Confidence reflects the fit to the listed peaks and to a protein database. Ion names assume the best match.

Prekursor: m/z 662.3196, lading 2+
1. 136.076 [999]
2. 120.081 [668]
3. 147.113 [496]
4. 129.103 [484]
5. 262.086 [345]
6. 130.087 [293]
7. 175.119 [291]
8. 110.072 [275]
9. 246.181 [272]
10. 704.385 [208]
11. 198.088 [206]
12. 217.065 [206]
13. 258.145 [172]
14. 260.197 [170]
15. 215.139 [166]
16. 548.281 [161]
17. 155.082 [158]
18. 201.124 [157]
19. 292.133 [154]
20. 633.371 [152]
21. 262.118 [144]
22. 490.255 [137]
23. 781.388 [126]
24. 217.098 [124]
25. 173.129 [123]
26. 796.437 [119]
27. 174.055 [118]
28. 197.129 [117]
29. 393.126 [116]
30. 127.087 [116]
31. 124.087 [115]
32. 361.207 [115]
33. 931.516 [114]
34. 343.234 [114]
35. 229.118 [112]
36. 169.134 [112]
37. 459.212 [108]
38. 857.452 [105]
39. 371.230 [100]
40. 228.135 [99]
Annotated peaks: 147.113 is y1; 246.181 is y2; 361.207 is y3; 490.255 is y4; 704.385 is y6; 931.516 is y8; 262.086 is b2; 393.126 is b3; 129.103 is y1-H2O; 130.087 is y1-NH3; 198.088 is b2-CH4SO; 459.212 is internal-TLED
Matches:
* M(ox)NMNITLEDVK [0.95]
* MNM(ox)NITLEDVK [0.05]
Same sequence; the site is what is uncertain.
Elemental formula: C54H94N14O20S2; Monoisotopic mass: 1322.6210 Da; Precursor error: +2.7 ppm; Matched intensity: 35%; Backbone bonds with an ion: 7 of 10; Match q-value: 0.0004; Termini: one end was not made by the enzyme; Order not fixed by the main ion series: M1-N2, N4-I5, T6-L7

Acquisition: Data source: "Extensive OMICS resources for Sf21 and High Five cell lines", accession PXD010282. The study's record names Spodoptera frugiperda and Trichoplusia ni. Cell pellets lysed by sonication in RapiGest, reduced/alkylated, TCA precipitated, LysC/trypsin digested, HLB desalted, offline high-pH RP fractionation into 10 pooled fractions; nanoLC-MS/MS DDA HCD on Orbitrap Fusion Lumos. Proteolysis: trypsin. Where isotope peaks gave a fragment's charge, it was converted to its singly charged m/z.